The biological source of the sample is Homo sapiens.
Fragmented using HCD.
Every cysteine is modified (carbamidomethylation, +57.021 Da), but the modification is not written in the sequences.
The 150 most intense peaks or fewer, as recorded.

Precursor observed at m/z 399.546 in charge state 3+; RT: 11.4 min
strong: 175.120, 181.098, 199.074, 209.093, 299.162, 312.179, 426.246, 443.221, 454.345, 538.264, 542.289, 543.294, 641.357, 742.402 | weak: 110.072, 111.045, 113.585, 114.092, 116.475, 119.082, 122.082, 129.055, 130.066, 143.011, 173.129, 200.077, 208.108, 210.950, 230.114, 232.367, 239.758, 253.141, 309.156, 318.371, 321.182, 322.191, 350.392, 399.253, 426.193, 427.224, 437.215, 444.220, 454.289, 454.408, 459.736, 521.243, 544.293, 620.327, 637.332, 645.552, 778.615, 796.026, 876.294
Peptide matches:
* QPTQTVVMHR	confident, 99%
PTMs: none
Formula: C50H85N17O15S
Calculated mass: 1195.6132 Da
Share of listed intensity explained: 58%
Backbone bonds with an ion: 6 of 9
Neutral mass: 1195.616 Da
Annotation: 175.120 y1, 312.179 y2, 443.221 y3, 542.289 y4, 641.357 y5, 321.182 y5^2, 742.402 y6, 426.193 y3-17, 427.224 y7-17^2, 208.108 b2-18, 209.093 b2-17, 309.156 b3-18, 437.215 b4-18, 538.264 b5-18, 637.332 b6-18, 230.114 int(TQ), 110.072 Imm-H, 444.220 y3 iso1, 543.294 y4 iso1, 544.293 y4 iso2